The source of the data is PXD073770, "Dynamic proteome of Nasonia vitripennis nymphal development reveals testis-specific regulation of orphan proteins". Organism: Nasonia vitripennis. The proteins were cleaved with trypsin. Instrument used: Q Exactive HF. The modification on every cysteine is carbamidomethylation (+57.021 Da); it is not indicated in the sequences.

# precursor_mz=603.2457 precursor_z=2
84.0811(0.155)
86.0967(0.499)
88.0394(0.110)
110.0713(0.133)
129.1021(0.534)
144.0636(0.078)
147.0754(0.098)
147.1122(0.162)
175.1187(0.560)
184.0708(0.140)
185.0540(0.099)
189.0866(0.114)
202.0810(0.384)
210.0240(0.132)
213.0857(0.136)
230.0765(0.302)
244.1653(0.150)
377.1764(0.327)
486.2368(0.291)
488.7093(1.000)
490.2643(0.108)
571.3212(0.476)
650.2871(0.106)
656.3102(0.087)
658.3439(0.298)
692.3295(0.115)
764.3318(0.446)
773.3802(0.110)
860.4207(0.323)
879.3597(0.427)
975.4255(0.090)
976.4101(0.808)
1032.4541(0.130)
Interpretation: NDPDNCISDR, probability 0.99
Mods: only the fixed ones
Error: -0.8 ppm
Bonds covered: 7 of 9
Protein match: Alpha-galactosidase (100117222, A0A7M7LJT6)
Protein positions: 47-56
Precursor neutral mass: 1204.477 Da
Order not fixed by the main ion series: N1-D2, S8-D9
Fragment matches:
84.0811(0.155) [n/a]
86.0967(0.499) [Imm-L/I]
88.0394(0.110) [Imm-D]
110.0713(0.133) [n/a]
129.1021(0.534) [n/a]
144.0636(0.078) [n/a]
147.0754(0.098) [n/a]
147.1122(0.162) [n/a]
175.1187(0.560) [y1]
184.0708(0.140) [n/a]
185.0540(0.099) [n/a]
189.0866(0.114) [n/a]
202.0810(0.384) [a2]
210.0240(0.132) [n/a]
213.0857(0.136) [internal DP]
230.0765(0.302) [b2]
244.1653(0.150) [n/a]
377.1764(0.327) [y3]
486.2368(0.291) [n/a]
488.7093(1.000) [y8²⁺]
490.2643(0.108) [y4]
571.3212(0.476) [n/a]
650.2871(0.106) [y5]
656.3102(0.087) [n/a]
658.3439(0.298) [n/a]
692.3295(0.115) [n/a]
764.3318(0.446) [y6]
773.3802(0.110) [n/a]
860.4207(0.323) [n/a]
879.3597(0.427) [y7]
975.4255(0.090) [n/a]
976.4101(0.808) [y8]
1032.4541(0.130) [n/a]